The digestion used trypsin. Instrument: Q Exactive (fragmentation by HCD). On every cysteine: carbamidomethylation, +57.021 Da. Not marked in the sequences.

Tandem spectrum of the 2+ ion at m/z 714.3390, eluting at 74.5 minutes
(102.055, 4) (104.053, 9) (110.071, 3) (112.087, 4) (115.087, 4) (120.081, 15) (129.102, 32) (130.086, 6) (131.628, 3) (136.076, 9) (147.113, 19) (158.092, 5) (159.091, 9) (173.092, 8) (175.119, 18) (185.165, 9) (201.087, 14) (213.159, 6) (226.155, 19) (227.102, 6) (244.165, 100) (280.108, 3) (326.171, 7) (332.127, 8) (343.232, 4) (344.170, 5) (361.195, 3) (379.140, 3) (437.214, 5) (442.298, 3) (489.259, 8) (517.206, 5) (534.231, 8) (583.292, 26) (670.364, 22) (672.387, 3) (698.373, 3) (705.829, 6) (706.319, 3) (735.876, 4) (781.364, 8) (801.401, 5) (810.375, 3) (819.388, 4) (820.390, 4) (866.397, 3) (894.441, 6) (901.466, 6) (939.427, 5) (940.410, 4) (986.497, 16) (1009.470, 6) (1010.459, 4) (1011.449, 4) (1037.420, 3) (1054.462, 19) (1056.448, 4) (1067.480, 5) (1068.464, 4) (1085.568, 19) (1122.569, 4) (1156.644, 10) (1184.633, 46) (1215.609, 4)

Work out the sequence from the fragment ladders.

The precursor m/z of 714.3390 at charge 2+ translates to a neutral mass of 1426.663 Da.

Reading from the C-terminal end, the y series starts at water plus a proton (19.018):
y1 175.119: +156.101 = R
y2 361.195: +186.076 = W
y3 489.259: +128.064 = Q
y5 781.364: +292.105 = maybe E + Y; order not shown
y6 894.441: +113.077 = L/I
y7 1009.470: +115.029 = D
MH+ minus the last y ion: 418.20 = a stretch that the mass alone does not identify

b series, read from the N-terminus, beginning at a proton (1.007):
b(n) 534.231: +533.224 = a stretch that the mass alone does not identify
b(n) 810.375: +276.144 = maybe L/I + Y; order not shown
b(n) 939.427: +129.052 = E
b(n) 1067.480: +128.053 = Q
Subtract the last b ion from the whole peptide (MH+, less water): 342.18 = maybe R + W; order not shown

From b 810.375, y 781.364 and the neutral mass: 163.06 = Y

Reading, N- to C-terminus: <418.20>DLYEQWR (unresolved stretches are given as masses). I and L are not distinguished.

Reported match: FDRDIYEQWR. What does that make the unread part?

418.20: FDR, 418.196 by calculation
The peptide's calculated mass is 1426.663 Da.

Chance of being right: 0.99
Fragment matches: 102.055 [imm. E], 112.087 [imm. R-NH3], 120.081 [imm. F], 136.076 [imm. Y], 158.092 [y1-NH3], 159.091 [imm. W], 175.119 [y1], 344.170 [y2-NH3], 361.195 [y2], 489.259 [y3], 517.206 [b4-NH3], 534.231 [b4], 583.292 [y8++], 705.829 [parent-NH3++], 781.364 [y5], 810.375 [b6], 894.441 [y6], 939.427 [b7], 1009.470 [y7], 1067.480 [b8]